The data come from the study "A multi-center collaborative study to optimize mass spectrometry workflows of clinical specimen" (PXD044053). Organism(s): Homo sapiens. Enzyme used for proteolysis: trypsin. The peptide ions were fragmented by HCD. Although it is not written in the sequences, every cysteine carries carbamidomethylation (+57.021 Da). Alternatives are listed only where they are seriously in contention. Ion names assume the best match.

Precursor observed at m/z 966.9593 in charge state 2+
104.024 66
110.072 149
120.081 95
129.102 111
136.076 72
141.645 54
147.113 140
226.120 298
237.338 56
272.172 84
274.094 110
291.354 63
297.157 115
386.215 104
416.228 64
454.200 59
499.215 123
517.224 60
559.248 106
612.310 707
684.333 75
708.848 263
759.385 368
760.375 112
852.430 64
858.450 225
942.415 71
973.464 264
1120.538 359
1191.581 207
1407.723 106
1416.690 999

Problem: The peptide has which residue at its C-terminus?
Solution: Arginine, R.

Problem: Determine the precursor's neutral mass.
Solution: 1931.904 Da; that is (m/z − 1.00728) times 2.

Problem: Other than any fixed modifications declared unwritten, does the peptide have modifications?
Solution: Nope.

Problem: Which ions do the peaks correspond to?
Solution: imm F = 120.081, b3-H2O = 226.120, y2 = 272.172, int PQA = 297.157, y3 = 386.215, b6-H2O = 499.215, b6 = 517.224, int PQAFD = 559.248, y5 = 612.310, y12^2 = 708.848, y6 = 759.385, y7 = 858.450, y8 = 973.464, y9 = 1120.538, y10 = 1191.581, y12 = 1416.690

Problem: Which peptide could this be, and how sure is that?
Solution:
- GSVGSEPQAFDVFPENPR, very strong

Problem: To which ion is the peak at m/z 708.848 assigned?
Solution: At m/z 708.848 the ion is y12^2, which denotes the last 12 residues (PQAFDVFPENPR), charge 2+.

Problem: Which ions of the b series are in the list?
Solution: b6.

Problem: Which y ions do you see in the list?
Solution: y2, y3, y5, y6, y7, y8, y9, y10 and y12.